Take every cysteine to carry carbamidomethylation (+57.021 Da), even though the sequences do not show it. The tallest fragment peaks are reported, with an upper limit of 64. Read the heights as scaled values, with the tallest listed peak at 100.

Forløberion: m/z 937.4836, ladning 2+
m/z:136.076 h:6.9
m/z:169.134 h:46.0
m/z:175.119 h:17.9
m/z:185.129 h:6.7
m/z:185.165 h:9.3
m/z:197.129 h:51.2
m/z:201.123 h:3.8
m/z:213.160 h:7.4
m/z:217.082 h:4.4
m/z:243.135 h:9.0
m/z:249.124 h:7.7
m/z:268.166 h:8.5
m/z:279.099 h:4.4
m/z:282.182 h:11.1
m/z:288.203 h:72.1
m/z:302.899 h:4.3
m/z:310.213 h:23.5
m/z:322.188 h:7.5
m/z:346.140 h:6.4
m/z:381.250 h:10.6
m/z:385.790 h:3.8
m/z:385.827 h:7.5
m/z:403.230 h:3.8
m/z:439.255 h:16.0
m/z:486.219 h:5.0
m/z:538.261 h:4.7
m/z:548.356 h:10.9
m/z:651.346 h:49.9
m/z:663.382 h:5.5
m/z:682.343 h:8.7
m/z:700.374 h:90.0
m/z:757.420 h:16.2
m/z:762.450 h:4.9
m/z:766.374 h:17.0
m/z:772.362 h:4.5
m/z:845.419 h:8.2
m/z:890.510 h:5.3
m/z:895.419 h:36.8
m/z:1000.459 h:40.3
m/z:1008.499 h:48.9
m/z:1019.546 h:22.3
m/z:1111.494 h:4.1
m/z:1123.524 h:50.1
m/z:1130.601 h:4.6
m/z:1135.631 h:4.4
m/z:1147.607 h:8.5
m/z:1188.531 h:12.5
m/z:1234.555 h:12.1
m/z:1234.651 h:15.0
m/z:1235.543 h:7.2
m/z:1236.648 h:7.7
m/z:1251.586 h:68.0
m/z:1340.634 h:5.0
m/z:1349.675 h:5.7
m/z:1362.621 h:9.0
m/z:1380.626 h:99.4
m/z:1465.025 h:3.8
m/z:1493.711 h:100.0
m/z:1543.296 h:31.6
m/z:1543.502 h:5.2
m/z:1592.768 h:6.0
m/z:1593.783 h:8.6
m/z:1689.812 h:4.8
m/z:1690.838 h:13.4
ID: IAPVLEQDIEDFTDLR
Probability correct: 99%
PTMs: none | Calculated monoisotopic mass: 1872.9469 Da | Mass error: +3.1 ppm | Share of listed intensity explained: 69% | Bonds covered: 13 of 15 | Protein match: HD domain-containing protein (FUT82_11320, A0A0B7GQB0) | Protein positions: 162-177 | Neutral mass: 1872.953 Da
What each peak is: 175.119 -> y1 | 288.203 -> y2 | 403.230 -> y3 | 651.346 -> y5 | 766.374 -> y6 | 895.419 -> y7 | 1008.499 -> y8 | 1123.524 -> y9 | 1251.586 -> y10 | 1380.626 -> y11 | 1493.711 -> y12 | 1592.768 -> y13 | 845.419 -> y14++ | 185.129 -> b2 | 282.182 -> b3 | 381.250 -> b4 | 1234.555 -> y10-NH3 | 1362.621 -> y11-H2O | 169.134 -> int PV-CO | 185.165 -> int VL-CO | 197.129 -> int PV | 213.160 -> int VL | 217.082 -> int TD | 243.135 -> int LE | 249.124 -> int FT | 268.166 -> int APV | 310.213 -> int PVL | 439.255 -> int PVLE | 486.219 -> int LEQD | 682.343 -> int PVLEQD | 1593.783 -> y13 iso1

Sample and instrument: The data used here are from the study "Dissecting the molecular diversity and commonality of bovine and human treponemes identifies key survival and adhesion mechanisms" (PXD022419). Conditions of this sample: organism: Treponema phagedenis; material: cell pellet. Digestion of the proteins employed trypsin. The mass spectrometer was Q Exactive.